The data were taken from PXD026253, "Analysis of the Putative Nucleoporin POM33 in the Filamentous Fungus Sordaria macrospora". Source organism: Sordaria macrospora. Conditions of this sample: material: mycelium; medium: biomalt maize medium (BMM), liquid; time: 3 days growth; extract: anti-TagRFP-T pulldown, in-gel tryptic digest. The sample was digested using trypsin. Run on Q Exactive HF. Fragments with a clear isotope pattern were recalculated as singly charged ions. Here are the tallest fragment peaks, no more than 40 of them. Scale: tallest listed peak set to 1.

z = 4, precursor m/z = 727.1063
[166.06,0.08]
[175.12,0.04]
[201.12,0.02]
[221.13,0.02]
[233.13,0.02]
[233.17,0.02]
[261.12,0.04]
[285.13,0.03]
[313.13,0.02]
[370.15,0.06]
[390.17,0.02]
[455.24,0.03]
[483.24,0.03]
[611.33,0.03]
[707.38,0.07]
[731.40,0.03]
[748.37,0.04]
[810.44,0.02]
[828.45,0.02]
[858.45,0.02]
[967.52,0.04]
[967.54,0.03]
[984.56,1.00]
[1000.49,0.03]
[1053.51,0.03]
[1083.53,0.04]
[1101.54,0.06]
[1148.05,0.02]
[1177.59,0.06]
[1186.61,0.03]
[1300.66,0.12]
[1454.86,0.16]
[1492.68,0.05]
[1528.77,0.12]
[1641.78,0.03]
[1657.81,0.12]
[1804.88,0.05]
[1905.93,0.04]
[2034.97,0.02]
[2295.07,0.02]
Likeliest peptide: (fo)-HFGLKPYETFEDINSDPGVSEALRR
Confidence in the match: 0.90
Mods: formylation on the N-terminus
Elemental formula: C129H193N35O42
Precursor mass error: -2.8 ppm
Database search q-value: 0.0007
Source protein: Linoleate diol synthase (SMACR_09193, A0A8S9A3N1)
Residues: 551-575
Species: Sordaria macrospora
Observed mass: 2904.396 Da
Stretches of unproven order: P6-Y7, S15-D16, P17-R24
Fragment annotation: 166.06 = b1; 175.12 = y1; 285.13 = a2; 313.13 = b2; 370.15 = b3; 390.17 = int. PYE; 455.24 = a4; 483.24 = b4; 611.33 = b5; 707.38 = y13++; 984.56 = y9; 1000.49 = b8; 1083.53 = b9-H2O; 1101.54 = b9; 1148.05 = y20++; 1186.61 = y11; 1300.66 = y12; 1492.68 = b12; 1528.77 = y14; 1657.81 = y15; 1804.88 = y16; 1905.93 = y17; 2034.97 = y18